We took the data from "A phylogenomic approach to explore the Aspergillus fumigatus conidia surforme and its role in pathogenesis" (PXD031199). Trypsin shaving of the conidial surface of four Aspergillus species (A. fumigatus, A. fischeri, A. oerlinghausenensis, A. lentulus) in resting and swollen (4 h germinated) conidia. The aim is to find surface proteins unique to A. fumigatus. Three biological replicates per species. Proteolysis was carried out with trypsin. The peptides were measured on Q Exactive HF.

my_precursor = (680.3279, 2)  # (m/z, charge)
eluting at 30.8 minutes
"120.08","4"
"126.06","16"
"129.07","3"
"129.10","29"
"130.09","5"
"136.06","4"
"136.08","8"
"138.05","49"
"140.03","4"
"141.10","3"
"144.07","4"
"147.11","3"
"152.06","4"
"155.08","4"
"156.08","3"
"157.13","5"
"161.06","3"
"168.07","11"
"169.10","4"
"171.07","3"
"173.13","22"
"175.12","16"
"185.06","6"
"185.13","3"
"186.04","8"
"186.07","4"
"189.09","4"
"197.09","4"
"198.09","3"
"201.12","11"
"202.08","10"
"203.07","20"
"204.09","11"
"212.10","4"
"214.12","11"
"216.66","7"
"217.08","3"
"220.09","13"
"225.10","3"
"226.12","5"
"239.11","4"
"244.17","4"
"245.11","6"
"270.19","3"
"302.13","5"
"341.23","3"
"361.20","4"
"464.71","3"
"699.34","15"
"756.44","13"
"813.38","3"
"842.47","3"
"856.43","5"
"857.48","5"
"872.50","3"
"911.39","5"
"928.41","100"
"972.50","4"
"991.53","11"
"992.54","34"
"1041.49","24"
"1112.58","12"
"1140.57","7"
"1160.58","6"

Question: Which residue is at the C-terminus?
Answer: Serine, written S.

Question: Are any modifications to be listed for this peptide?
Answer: No.

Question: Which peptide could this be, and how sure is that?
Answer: ALRENDNDIVNS 0.99

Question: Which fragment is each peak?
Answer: [(220.09, "y2"), (185.13, "b2"), (341.23, "b3"), (699.34, "b6"), (813.38, "b7"), (928.41, "b8"), (464.71, "b8²⁺"), (1041.49, "b9"), (1140.57, "b10"), (202.08, "y2-H2O"), (203.07, "y2-NH3"), (302.13, "y3-NH3"), (911.39, "b8-NH3"), (157.13, "a2")]

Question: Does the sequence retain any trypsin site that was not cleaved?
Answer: Yes, 1; the enzyme did not cut after R3.